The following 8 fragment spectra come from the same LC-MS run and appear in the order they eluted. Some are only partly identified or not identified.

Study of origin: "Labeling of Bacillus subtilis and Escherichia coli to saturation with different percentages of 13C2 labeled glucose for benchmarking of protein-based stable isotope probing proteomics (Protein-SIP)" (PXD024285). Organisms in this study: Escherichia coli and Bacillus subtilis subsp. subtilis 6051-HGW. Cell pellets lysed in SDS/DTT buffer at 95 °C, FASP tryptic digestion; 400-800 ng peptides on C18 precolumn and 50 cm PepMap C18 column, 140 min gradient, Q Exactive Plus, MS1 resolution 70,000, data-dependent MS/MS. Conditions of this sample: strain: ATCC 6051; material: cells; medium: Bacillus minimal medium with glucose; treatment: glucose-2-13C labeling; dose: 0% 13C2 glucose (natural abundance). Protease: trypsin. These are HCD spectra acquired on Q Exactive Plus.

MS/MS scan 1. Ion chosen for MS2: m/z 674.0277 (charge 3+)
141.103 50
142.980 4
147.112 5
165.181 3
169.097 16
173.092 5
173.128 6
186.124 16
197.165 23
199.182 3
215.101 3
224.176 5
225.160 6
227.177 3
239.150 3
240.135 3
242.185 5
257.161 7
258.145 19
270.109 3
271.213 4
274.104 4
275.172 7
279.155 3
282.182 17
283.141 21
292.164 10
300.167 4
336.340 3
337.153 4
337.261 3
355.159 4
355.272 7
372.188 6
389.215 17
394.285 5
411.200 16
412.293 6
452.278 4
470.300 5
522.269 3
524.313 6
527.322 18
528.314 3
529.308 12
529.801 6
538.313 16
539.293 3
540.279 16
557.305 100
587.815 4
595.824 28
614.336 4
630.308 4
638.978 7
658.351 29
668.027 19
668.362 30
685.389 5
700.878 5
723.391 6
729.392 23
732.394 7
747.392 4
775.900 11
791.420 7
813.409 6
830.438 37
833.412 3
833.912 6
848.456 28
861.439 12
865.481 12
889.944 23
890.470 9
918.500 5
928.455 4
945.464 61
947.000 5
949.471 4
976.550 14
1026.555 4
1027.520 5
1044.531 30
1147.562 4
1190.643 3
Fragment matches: no ion series assigned
Top candidate: unidentified

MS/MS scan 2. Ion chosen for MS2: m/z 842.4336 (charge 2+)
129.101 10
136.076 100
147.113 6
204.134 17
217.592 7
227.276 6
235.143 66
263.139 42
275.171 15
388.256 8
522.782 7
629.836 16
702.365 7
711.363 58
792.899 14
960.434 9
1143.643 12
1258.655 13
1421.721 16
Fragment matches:
  147.11 y1
  204.13 y2
  275.17 y3
  388.26 y4
  1143.64 y11
  1258.66 y12
  629.84 y12 2+
  1421.72 y13
  711.36 y13 2+
  792.90 y14 2+
  263.14 b2
  129.10 y1-H2O
  702.37 y13-H2O 2+
  235.14 a2
  136.08 Y immonium
Top candidate: VYYN[+0.9840]GDIKENVLAGK
Probability correct: 95%
Monoisotopic mass: 1682.8516 Da | Mass error: +0.7 ppm | Backbone bonds with an ion: 8 of 14 | Protein: Ketol-acid reductoisomerase (NADP(+)) (ilvC, P37253)

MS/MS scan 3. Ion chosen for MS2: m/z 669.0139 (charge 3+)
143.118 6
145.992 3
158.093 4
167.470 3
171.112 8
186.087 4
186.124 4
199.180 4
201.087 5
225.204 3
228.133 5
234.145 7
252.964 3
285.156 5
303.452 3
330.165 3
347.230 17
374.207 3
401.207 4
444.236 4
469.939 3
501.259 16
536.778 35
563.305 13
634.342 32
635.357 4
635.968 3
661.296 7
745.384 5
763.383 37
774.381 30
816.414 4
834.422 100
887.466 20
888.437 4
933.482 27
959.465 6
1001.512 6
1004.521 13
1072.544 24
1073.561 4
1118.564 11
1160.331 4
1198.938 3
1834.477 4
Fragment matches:
  234.15 y2
  347.23 y3
  563.31 y5
  634.34 y6
  763.38 y7
  834.42 y8
  933.48 y9
  1004.52 y10
  1118.56 y11
  661.30 b5
  774.38 b6
  887.47 b7
  444.24 b7 2+
  1001.51 b8
  501.26 b8 2+
  1072.54 b9
  536.78 b9 2+
  745.38 y7-H2O
  816.41 y8-H2O
  143.12 int. AV-CO
  158.09 int. NA-CO
  171.11 int. AV
  186.09 int. NA
  201.09 int. AE
  228.13 int. IN
  285.16 int. NAV
  330.17 int. SEL
Top candidate: MNK[+57.0215]TELINAVAEASELSK
Probability correct: 70%

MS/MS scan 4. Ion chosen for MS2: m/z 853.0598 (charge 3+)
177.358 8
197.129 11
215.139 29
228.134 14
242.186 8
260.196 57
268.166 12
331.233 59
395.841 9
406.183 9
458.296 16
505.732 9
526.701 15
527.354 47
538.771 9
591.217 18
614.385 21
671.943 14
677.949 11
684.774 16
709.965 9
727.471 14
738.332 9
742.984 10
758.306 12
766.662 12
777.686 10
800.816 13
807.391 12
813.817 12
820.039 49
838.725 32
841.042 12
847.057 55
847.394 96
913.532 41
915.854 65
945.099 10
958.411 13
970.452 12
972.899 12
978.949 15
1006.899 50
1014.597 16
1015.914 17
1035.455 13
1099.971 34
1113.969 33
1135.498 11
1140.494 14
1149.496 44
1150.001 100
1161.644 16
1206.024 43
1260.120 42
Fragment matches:
  260.20 y2
  331.23 y3
  527.35 y5
  614.39 y6
  727.47 y7
  913.53 y9
  1161.64 y11
  978.95 y18 2+
  820.04 y23 3+
  228.13 b3
  738.33 b7
  526.70 b9 2+
  591.22 b10 2+
  915.85 b17 2+
  1015.91 b19 2+
  1113.97 b21 2+
  1149.50 b22 2+
  1206.02 b23 2+
  242.19 y2-H2O
  970.45 y18-NH3 2+
  1035.46 y19-H2O 2+
  813.82 b15-H2O 2+
  1006.90 b19-H2O 2+
  1140.49 b22-H2O 2+
  847.06 parent-H2O 3+
  847.39 parent-NH3 3+
  197.13 int. PV
  268.17 int. PVA
  1150.00 b22 2+ isotope
Top candidate: VGAQNMHFEESGAFTGEISPVALK, carrying a calcium ion in place of two protons (+37.947 Da) at an undetermined site
Probability correct: 90%
Protein: Triosephosphate isomerase (tpiA, P27876)

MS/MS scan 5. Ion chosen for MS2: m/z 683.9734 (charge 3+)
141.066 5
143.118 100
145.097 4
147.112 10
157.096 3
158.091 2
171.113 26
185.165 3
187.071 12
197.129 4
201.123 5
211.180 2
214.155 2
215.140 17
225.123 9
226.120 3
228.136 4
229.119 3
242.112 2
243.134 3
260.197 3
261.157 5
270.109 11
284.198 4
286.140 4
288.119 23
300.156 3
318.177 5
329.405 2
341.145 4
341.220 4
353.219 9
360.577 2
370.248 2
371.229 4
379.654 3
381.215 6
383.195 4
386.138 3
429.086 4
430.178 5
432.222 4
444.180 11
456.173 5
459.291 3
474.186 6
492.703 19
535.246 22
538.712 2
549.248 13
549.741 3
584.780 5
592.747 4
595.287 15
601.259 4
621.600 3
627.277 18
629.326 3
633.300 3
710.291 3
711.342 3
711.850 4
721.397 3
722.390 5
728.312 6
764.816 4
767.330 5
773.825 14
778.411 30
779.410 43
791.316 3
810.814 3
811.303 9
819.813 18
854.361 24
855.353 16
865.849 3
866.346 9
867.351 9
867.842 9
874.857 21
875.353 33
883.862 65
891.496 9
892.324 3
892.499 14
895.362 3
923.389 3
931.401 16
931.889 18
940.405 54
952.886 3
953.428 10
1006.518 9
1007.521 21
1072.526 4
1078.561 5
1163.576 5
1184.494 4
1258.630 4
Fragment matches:
  147.11 y1
  261.16 y2
  318.18 y3
  432.22 y4
  595.29 y5
  767.33 y7
  854.36 y8
  953.43 y9
  1163.58 y11
  773.83 y14 2+
  855.35 y15 2+
  883.86 y16 2+
  940.41 y17 2+
  627.28 y17 3+
  171.11 b2
  284.20 b3
  341.22 b4
  764.82 y14-H2O 2+
  874.86 y16-H2O 2+
  875.35 y16-NH3 2+
  931.40 y17-H2O 2+
  931.89 y17-NH3 2+
  143.12 a2
Top candidate: GILGYSEEPLVSGDYNGNK, carrying a calcium ion in place of two protons (+37.947 Da) at an undetermined site
Probability correct: 90%
Protein: Glyceraldehyde-3-phosphate dehydrogenase 1 (gapA, P09124)

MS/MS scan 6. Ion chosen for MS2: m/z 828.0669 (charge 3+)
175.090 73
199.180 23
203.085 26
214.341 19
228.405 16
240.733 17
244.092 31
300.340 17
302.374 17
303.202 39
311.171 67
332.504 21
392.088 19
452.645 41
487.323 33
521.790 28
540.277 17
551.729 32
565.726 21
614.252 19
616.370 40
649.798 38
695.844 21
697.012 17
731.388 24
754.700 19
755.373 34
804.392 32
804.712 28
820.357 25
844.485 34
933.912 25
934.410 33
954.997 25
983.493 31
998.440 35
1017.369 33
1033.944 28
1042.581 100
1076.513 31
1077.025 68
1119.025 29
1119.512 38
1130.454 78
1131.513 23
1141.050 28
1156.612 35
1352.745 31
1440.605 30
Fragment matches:
  303.20 y3
  487.32 y5
  616.37 y6
  731.39 y7
  844.49 y8
  1042.58 y10
  521.79 y10 2+
  1156.61 y11
  1352.75 y13
  955.00 y17 2+
  983.49 y18 2+
  1076.51 y20 2+
  804.39 y22 3+
  203.09 b2
  1017.37 b9
  1130.45 b10
  1440.61 b13
  175.09 a2
  244.09 int. QD
  311.17 int. PVN
Top candidate: AMQDAGYEIIPVNPTIDEALGVK plus a calcium ion in place of two protons (+37.947 Da), site not determined
Probability correct: 90%
Protein: Uncharacterized protein YneT (yneT, Q45065)

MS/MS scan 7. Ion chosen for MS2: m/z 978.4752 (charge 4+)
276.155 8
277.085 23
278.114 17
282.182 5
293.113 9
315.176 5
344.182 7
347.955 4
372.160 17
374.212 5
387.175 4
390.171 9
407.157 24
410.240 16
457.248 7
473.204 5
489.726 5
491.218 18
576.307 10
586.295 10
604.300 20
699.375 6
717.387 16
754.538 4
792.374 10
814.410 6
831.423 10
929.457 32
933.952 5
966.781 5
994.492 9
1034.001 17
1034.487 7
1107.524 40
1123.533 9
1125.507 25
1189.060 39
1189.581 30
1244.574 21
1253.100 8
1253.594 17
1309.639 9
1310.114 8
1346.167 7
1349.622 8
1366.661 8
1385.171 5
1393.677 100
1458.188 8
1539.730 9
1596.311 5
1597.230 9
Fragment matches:
  276.16 y2
  576.31 y5
  792.37 y7
  489.73 y9 2+
  1125.51 y10
  1366.66 y12
  933.95 y15 2+
  1034.00 y17 2+
  1107.52 y18 2+
  1189.06 y19 2+
  1253.10 y20 2+
  1309.64 y21 2+
  1393.68 y23 2+
  929.46 y23 3+
  1458.19 y24 2+
  1539.73 y25 2+
  344.18 b3
  491.22 b4
  604.30 b5
  717.39 b6
  831.42 b7
  994.49 b8
  1123.53 b9
  1349.62 y12-NH3
  1244.57 y20-NH3 2+
  1385.17 y23-NH3 2+
  473.20 b4-H2O
  586.30 b5-H2O
  699.38 b6-H2O
  814.41 b7-NH3
  277.09 int. EM[+15.9949]
  278.11 int. NY
  282.18 int. PAL
  293.11 int. YE
  372.16 int. IEM[+15.9949]-H2O
  374.21 int. M[+15.9949]LI
  390.17 int. IEM[+15.9949]
  407.16 int. NYE
  410.24 int. PALQ
  1253.59 y20 2+ isotope
Top candidate: TIEM[+15.9949]LINYEPALQYFAEWWKQLFGESEGKDEK picked at isotope +2
Probability correct: 99%
Monoisotopic mass: 3907.8655 Da | Backbone bonds with an ion: 19 of 31 | Protein: Glucose-6-phosphate isomerase (pgi, P80860)

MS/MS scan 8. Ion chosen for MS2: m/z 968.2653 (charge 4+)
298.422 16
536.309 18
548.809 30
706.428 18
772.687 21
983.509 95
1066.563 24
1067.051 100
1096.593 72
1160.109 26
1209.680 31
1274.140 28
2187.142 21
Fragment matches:
  536.31 y4
  1067.05 y19 2+
  1274.14 y23 2+
  983.51 b9
  1096.59 b10
  548.81 b10 2+
  1209.68 b11
  1160.11 b22 2+
Top candidate: IRDIADAVELLIDLADPIGDSLETIEKEN[+0.9840]GLFIEK picked at isotope +1
Probability correct: 60%